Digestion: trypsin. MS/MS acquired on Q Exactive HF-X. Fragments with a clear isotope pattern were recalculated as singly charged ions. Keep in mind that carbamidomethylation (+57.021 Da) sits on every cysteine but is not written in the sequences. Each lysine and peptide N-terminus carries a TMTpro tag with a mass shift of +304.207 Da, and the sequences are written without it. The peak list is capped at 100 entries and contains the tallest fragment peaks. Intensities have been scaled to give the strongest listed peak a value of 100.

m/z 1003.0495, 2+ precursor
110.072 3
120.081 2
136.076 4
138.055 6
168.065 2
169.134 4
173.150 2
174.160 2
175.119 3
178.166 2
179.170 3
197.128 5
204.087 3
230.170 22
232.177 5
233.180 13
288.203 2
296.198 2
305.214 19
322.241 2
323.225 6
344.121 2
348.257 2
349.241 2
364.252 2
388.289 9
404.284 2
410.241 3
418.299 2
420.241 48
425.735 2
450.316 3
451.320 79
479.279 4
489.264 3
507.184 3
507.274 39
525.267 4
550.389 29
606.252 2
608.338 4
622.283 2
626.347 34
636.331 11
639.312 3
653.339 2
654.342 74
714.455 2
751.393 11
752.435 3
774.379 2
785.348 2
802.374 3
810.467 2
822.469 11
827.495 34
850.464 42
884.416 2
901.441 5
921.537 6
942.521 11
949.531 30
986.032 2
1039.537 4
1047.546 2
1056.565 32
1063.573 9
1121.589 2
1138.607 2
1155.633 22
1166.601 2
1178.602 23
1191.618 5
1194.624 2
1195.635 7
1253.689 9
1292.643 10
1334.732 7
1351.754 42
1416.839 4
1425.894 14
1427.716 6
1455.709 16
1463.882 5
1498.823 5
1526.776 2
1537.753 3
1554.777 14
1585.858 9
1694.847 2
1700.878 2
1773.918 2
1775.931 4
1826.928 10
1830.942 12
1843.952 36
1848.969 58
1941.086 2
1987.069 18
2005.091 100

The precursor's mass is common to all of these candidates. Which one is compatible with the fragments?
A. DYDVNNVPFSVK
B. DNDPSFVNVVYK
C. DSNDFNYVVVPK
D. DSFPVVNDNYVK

D (DSFPVVNDNYVK).

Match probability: 0.99
Peak labels: 2005.091 [precursor], 451.320 [y1], 654.342 [b3], 420.241 [b1], 1351.754 [y9], 850.464 [b5], 507.274 [b2], 626.347 [a3], 827.495 [y4], 1056.565 [y6], 949.531 [b6], 550.389 [y2], 1178.602 [b8], 1155.633 [y7], 305.214 [intact tag], 1455.709 [b10], 1554.777 [b11], 822.469 [a5], 636.331 [b3-H2O], 942.521 [y5], 751.393 [b4], 1292.643 [b9], 1585.858 [y11], 1063.573 [b7], 1334.732 [y9-NH3], 1427.716 [a10], 921.537 [a6], 1498.823 [y10], 197.128 [int(PV)], 479.279 [a2], 136.076 [imm(Y)], 525.267 [int(PVVND)], 169.134 [int(PV-CO)], 1039.537 [y6-NH3], 489.264 [b2-H2O], 507.184 [int(NDNY)], 1537.753 [b11-NH3], 639.312 [int(PVVNDN)], 410.241 [int(PVVN)], 296.198 [int(PVV)], 810.467 [y4-NH3], 1138.607 [y7-NH3], 1526.776 [a11], 120.081 [imm(F)], 344.121 [int(NDN)]